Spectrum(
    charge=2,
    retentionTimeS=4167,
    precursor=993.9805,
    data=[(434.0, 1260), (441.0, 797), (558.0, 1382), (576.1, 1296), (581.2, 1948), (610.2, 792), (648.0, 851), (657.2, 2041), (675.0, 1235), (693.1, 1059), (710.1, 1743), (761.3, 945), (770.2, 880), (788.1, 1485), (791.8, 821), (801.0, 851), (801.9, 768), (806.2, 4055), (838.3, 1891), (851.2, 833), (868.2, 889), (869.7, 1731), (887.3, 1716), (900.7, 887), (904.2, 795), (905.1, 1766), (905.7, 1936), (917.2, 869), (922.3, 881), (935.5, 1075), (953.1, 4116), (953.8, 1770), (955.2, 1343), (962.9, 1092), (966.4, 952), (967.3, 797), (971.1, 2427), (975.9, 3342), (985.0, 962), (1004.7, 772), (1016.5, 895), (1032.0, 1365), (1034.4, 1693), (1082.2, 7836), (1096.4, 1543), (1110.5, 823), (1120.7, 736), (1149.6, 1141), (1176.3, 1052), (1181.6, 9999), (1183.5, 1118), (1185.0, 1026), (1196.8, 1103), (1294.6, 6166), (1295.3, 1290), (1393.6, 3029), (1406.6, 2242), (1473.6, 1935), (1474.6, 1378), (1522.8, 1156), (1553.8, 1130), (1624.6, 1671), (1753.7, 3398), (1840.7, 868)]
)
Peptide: VYTTEVIVEDQEFAESK (near certain, 99%)
Modified residues: none; Elemental formula: C88H135N19O33; Calculated monoisotopic mass: 1985.9470 Da; Error: -0.3 ppm; Intensity explained: 58%; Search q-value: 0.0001; Residues whose order the peaks leave open: V1-T4
Interpreted peaks: 434.0 is y4, 576.1 is b5-H2O, 581.2 is y5, 648.0 is y11^2, 675.0 is b6-H2O, 693.1 is b6, 710.1 is y6, 788.1 is b7-H2O, 806.2 is b7, 838.3 is y7, 887.3 is b8-H2O, 953.1 is y8, 985.0 is parent-H2O^2, 1016.5 is b9-H2O, 1034.4 is b9, 1082.2 is y9, 1149.6 is b10, 1181.6 is y10, 1294.6 is y11, 1393.6 is y12, 1406.6 is b12, 1522.8 is y13, 1553.8 is b13, 1624.6 is b14, 1753.7 is b15, 1840.7 is b16

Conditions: Proteolysis was carried out with trypsin. Mass spectrometer: Orbitrap Fusion Lumos. Fragmentation method: CID. Fragments were measured at unit resolution, so match them within 0.5 m/z.